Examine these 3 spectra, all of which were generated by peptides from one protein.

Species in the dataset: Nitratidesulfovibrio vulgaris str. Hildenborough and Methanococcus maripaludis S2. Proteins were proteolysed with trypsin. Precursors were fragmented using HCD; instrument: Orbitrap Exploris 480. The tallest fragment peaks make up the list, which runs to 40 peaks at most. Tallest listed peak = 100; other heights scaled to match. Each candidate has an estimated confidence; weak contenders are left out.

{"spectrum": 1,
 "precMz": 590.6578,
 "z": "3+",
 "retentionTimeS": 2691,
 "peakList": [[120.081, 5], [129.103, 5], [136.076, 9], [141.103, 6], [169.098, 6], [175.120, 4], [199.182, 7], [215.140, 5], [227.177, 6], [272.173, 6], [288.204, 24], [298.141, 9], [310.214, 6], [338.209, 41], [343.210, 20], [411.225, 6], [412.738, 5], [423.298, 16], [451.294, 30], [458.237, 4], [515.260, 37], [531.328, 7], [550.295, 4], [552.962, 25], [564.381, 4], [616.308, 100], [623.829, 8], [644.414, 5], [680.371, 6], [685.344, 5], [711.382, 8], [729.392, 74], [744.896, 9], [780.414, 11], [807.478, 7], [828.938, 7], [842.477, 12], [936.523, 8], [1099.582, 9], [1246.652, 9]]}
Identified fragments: y1 175.12; y2 288.20; y4 531.33; y5 644.41; y6 807.48; y7 936.52; y8 1099.58; y8(2+) 550.30; y9 1246.65; y9(2+) 623.83; y10(2+) 680.37; y11(2+) 744.90; y12(2+) 780.41; y13(2+) 828.94; y13(3+) 552.96; b4 411.23; internal PAE 298.14; Imm-F 120.08; Imm-Y 136.08
Putative peptide: IPAEIFYEYIKDLR
Certainty: 99%

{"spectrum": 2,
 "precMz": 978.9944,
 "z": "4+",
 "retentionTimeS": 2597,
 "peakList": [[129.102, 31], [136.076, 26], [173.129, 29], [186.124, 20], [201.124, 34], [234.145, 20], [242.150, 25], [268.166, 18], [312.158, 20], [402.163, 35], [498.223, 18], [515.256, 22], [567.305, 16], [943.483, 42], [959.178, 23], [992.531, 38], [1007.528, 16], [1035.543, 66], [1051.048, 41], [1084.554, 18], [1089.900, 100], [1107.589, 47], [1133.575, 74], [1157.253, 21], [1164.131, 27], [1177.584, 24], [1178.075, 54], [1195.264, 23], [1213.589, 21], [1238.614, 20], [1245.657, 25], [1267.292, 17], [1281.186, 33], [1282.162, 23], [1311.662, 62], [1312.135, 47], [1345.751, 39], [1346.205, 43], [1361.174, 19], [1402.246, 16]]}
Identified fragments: y2 234.15; y16(2+) 943.48; y17(2+) 1007.53; y18(2+) 1051.05; y19(2+) 1107.59; y20(2+) 1164.13; y21(2+) 1245.66; y22(2+) 1281.19; y24(2+) 1402.25; y26(3+) 992.53; y27(3+) 1035.54; y28(3+) 1089.90; y29(3+) 1133.58; y30(3+) 1157.25; y31(3+) 1195.26; y33(3+) 1267.29; b2 201.12; b5 515.26; y1-18 129.10; b3-18 312.16; b5-17 498.22; a2 173.13; internal SENA 402.16; Imm-Y 136.08
Putative peptide: ISENAMYETALEAYILSKPDEKDREDVLNEVLSK
Certainty: 99%

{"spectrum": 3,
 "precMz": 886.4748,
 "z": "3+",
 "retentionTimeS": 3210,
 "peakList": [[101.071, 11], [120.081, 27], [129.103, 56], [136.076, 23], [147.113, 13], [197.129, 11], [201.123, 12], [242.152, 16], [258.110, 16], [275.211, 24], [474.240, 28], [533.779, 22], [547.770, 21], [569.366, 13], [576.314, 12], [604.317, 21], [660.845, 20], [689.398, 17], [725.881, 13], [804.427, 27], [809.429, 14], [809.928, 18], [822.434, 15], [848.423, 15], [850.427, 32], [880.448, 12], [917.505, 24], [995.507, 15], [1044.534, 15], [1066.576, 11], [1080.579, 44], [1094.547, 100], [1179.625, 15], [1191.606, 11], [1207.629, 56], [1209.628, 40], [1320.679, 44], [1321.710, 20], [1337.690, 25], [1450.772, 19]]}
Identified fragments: y1 147.11; y2 275.21; y4 576.31; y5 689.40; y6 804.43; y7 917.51; y8 1080.58; y9 1209.63; y10 1337.69; y11 1450.77; y11(2+) 725.88; b7 850.43; b8(2+) 474.24; b9 1094.55; b9(2+) 547.77; b10 1207.63; b10(2+) 604.32; y1-18 129.10; y9-18 1191.61; a7 822.43; parent-18(3+) 880.45; internal LQ 242.15; internal QE 258.11; Imm-Q 101.07; Imm-F 120.08; Imm-Y 136.08
Putative peptide: FVNARDFPFILQEYLDLWDKK
Certainty: 90%

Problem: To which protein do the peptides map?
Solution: RNA-free ribonuclease P (MMP1472, Q6LX80, Methanococcus maripaludis).

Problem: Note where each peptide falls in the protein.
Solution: IPAEIFYEYIKDLR (93-106), ISENAMYETALEAYILSKPDEKDREDVLNEVLSK (115-148), FVNARDFPFILQEYLDLWDKK (203-223).

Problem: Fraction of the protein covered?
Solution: 31%, that is 69 of 223 residues.